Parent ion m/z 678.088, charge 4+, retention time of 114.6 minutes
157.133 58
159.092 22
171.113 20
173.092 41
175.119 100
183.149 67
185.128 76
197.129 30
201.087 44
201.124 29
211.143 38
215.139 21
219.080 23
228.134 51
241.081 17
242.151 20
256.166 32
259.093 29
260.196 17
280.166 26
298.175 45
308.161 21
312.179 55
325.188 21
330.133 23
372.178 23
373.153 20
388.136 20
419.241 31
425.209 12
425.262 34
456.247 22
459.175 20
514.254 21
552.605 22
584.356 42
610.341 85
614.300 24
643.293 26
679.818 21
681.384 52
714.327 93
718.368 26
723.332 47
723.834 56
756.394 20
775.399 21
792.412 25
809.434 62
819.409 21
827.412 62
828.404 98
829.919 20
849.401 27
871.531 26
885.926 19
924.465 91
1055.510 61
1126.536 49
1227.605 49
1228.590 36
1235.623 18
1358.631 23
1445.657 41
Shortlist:
1. LAAAEEEIINPLSMTAMDQAGQIHR, firm, 99%
Mods: none; Chemical formula: C114H189N33O39S2; Calculated mass: 2708.3262 Da; Backbone bonds with an ion: 18 of 24; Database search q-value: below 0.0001; Organism: Ruegeria pomeroyi; Precursor neutral mass: 2708.323 Da; Order not fixed by the main ion series: L1-A2, A4-E5, I9-N10, P11-L12, G21-Q22
Identified fragments: a_2 at 157.133, int. TA at 173.092, y_1 at 175.119, int. PL-CO at 183.149, b_2 at 185.128, int. AE at 201.087, int. LS at 201.124, int. PL at 211.143, int. SM at 219.080, int. IN at 228.134, int. EE-H2O at 241.081, int. QI at 242.151, b_3 at 256.166, int. EE at 259.093, int. PLS-H2O at 280.166, int. PLS at 298.175, y_2 at 312.179, int. INP at 325.188, int. AEE at 330.133, int. EEI at 372.178, int. EEE at 388.136, y_3 at 425.262, b_5 at 456.247, int. AEEE at 459.175, y_15+++ at 552.605, y_5 at 610.341, y_11++ at 614.300, y_12++ at 679.818, y_6 at 681.384, b_7 at 714.327, y_13++ at 723.332, y_13++ iso1 at 723.834, y_7-NH3 at 792.412, y_7 at 809.434, b_8 at 827.412, y_15++ at 828.404, y_8 at 924.465, y_9 at 1055.510, y_10 at 1126.536, y_12 at 1358.631, y_13 at 1445.657

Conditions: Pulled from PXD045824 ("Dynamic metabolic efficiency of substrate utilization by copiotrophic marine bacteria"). Organisms in this study: Alteromonas macleodii and Ruegeria pomeroyi DSS-3. Two copiotrophic marine bacteria, Ruegeria pomeroyi DSS-3 and Alteromonas macleodii MIT1002, were grown in batch culture on glucose, acetate, or both at equal carbon equivalents. Growth, uptake, respiration and gene and protein expression were followed through the growth cycle to understand determinants of bacterial growth and carbon use efficiency. Proteomes of biological triplicates were measured by label-free LC-MS/MS. The sample: strain: DSS-3; material: cells; medium: acetate. Proteolysis: trypsin. Acquired on Orbitrap Fusion.